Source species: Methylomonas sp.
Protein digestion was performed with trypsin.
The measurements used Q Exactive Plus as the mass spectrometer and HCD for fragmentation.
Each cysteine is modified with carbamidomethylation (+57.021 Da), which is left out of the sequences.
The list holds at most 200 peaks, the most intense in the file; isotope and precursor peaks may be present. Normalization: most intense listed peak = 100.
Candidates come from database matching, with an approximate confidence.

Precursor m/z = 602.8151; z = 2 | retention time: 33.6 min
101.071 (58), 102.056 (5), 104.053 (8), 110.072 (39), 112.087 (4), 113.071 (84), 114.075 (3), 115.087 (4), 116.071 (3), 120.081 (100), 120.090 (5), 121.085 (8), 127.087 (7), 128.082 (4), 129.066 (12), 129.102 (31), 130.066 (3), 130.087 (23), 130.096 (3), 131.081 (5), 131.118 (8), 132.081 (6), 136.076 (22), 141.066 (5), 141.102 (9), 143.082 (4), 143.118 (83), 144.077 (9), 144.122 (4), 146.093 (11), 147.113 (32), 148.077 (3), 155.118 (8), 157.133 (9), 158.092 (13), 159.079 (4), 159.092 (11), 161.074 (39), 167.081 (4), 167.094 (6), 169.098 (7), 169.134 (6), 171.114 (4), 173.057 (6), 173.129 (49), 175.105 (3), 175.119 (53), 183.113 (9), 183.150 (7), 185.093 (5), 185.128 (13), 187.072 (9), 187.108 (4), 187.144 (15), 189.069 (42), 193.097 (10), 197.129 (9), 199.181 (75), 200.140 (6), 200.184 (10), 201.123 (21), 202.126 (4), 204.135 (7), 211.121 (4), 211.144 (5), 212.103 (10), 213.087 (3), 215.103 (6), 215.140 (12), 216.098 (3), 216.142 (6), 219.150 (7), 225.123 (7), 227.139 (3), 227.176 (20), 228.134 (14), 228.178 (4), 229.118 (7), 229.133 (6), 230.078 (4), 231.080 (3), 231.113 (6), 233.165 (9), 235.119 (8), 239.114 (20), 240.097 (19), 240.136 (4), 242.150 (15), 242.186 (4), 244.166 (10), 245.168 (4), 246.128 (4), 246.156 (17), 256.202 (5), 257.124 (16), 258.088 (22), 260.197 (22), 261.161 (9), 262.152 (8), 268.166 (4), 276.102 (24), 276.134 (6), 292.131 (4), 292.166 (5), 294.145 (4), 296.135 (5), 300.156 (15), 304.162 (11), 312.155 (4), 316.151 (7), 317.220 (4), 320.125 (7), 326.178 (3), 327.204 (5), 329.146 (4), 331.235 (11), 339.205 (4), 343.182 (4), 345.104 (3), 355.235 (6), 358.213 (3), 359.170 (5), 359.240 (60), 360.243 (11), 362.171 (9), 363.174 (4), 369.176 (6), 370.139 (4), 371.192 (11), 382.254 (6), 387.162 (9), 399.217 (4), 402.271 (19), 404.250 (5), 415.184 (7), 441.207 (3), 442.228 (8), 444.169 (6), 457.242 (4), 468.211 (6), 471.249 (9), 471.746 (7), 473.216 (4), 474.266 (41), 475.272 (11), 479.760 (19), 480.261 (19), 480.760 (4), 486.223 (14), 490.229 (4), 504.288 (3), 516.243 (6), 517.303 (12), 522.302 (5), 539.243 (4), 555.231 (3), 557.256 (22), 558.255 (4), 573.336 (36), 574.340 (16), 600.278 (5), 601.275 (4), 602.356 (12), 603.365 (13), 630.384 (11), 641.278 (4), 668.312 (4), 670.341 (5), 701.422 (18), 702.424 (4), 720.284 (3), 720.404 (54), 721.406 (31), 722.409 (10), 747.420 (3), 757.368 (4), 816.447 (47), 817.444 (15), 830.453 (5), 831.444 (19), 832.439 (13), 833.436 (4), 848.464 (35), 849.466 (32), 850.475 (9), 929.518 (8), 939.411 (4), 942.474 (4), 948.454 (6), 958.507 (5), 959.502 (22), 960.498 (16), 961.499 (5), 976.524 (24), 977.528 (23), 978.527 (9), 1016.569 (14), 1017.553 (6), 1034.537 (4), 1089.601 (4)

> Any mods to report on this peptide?
No, none to report.

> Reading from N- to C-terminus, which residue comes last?
Lysine, written K.

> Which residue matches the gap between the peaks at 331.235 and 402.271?
Measured gap 71.036 versus residue mass 71.037: a match to alanine (A).

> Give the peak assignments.
- 147.113: y1 +K
- 260.197: y2 +I
- 331.235: y3 +A
- 402.271: y4 +A
- 517.303: y5 +D
- 630.384: y6 +L
- 701.422: y7 +A
- 816.447: y8 +D
- 1016.569: y10 +SI
- 189.069: b2 +GM
- 276.102: b3 +S
- 129.102: y1-H2O
- 130.087: y1-NH3
- 242.186: y2-H2O
- 258.088: b3-H2O
- 161.074: a2
- 104.053: Imm-M
- 702.424: y7 isotope
- 817.444: y8 isotope

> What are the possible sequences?
GMSIDALDAAIK, probability 99%

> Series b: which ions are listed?
b2 and b3.

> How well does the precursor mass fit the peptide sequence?
The expected m/z is 602.8157, making the error -1.1 ppm.

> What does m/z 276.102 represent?
m/z: 276.102 | Ion: b3 | Description: the first 3 residues (GMS), charge 1+